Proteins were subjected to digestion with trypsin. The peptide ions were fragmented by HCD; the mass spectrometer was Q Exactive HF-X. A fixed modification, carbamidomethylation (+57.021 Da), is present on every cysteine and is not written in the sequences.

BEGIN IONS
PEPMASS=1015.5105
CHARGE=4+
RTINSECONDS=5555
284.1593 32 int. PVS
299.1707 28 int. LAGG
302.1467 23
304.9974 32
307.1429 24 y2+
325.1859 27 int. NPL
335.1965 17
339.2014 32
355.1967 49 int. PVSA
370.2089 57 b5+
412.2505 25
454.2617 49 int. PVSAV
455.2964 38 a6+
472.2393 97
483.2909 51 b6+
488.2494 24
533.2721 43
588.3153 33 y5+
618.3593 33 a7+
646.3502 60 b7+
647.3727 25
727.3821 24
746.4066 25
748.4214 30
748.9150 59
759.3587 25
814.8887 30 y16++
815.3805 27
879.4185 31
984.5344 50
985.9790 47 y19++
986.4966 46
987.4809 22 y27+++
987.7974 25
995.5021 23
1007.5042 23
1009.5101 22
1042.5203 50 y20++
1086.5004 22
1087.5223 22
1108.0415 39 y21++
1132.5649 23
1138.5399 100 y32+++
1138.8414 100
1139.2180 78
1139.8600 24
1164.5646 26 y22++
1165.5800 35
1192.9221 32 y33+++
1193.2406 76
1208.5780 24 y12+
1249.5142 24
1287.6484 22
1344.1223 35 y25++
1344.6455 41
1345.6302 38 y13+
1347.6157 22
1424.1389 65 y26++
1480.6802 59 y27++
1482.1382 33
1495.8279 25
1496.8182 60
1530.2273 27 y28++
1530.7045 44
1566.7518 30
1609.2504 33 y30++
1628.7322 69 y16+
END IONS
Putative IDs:
- ALAGGLYPVSAVLCDDEIMLTIKPGEHGSTFGGNPLACK (90%)
PTMs: only the fixed ones
Chemical formula: C178H284N46O56S3
Intensity explained: 46%
Observed mass: 4058.013 Da
Order taken from the database: A1-G5, P8-V9, S10-A11, D15-E17, T21-K23, P24-E26, G28-N34, P35-A37, C38-K39